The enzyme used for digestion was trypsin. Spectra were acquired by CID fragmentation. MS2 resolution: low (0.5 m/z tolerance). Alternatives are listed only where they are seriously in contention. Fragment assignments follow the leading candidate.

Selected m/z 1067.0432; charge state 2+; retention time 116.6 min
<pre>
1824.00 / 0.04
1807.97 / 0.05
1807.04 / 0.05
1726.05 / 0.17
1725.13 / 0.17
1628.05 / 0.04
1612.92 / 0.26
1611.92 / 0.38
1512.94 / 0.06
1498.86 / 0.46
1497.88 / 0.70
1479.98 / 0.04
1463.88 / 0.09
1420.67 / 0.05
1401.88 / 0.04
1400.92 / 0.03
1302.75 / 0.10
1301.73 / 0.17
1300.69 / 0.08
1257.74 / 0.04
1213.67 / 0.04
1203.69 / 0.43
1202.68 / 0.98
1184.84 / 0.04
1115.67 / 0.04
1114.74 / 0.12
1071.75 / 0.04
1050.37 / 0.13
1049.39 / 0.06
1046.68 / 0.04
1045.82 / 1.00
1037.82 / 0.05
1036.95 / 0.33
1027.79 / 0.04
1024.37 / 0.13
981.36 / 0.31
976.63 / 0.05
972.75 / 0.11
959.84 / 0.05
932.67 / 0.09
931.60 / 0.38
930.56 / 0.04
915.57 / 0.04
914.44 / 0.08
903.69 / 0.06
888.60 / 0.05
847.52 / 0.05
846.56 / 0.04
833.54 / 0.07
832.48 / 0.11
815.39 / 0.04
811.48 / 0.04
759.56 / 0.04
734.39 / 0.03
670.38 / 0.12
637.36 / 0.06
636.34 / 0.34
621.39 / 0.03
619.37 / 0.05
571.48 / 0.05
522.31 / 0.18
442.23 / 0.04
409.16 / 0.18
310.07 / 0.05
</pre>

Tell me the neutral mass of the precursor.
2132.072 Da, the result of (m/z minus 1.00728) times 2.

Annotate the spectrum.
y5+ 621.39
y6+ 734.39
y7+ 847.52
y8+ 976.63
y10+ 1202.68
y11+ 1301.73
y12+ 1400.92
y13+ 1497.88
y14+ 1611.92
y15+ 1725.13
y16+ 1824.00
y17++ 981.36
b2+ 310.07
b3+ 409.16
b4+ 522.31
b5+ 636.34
b7+ 832.48
b8+ 931.60
b13+ 1512.94
b14+ 1628.05
y13-H2O+ 1479.98
y16-NH3+ 1807.04
b5-NH3+ 619.37
b7-NH3+ 815.39
b8-NH3+ 914.44
b5+ isotope 637.36
b7+ isotope 833.54
b8-NH3+ isotope 915.57
b8+ isotope 932.67
y10+ isotope 1203.69
y11+ isotope 1302.75
y13+ isotope 1498.86
y14+ isotope 1612.92
y15+ isotope 1726.05
y16-NH3+ isotope 1807.97

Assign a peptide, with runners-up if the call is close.
(carb)-EHVINPVVPEELIDEETK (prob. 90%)